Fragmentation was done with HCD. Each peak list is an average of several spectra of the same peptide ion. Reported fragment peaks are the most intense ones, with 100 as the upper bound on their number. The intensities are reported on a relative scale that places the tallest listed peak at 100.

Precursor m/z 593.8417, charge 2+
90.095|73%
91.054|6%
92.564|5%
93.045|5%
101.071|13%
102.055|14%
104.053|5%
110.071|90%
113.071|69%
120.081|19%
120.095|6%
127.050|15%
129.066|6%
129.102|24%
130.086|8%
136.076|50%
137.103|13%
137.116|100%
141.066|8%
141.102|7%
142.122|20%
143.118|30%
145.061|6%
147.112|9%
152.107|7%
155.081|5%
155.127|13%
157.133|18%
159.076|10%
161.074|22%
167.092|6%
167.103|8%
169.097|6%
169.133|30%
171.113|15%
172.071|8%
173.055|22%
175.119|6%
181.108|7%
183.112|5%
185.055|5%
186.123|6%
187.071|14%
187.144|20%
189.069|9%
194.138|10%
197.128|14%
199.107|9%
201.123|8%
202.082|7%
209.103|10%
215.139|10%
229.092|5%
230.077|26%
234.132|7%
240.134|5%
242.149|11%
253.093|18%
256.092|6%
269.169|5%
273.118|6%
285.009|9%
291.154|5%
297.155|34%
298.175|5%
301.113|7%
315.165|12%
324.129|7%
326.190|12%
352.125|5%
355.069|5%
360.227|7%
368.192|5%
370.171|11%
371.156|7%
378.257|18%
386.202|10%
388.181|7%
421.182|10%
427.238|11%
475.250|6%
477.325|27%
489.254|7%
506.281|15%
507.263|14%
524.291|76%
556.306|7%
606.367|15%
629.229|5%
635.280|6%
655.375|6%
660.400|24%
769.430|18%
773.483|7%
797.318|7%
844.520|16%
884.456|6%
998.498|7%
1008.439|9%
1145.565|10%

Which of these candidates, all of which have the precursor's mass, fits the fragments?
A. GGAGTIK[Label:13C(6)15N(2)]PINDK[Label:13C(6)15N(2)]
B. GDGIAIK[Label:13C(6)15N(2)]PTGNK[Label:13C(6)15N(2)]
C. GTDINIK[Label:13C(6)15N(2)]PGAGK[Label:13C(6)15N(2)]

(B)
The matched b and y ions number 1 for A, 10 for B and 2 for C.

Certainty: very high, 99%
Explained peaks: y1 = 155.127 | y2 = 269.169 | y3 = 326.190 | y4 = 427.238 | y5 = 524.291 | y6 = 660.400 | y7 = 773.483 | y8 = 844.520 | b2 = 173.055 | b3 = 230.077 | y1-18 = 137.116 | y5-18 = 506.281 | y5-17 = 507.263 | a2 = 145.061 | a3 = 202.082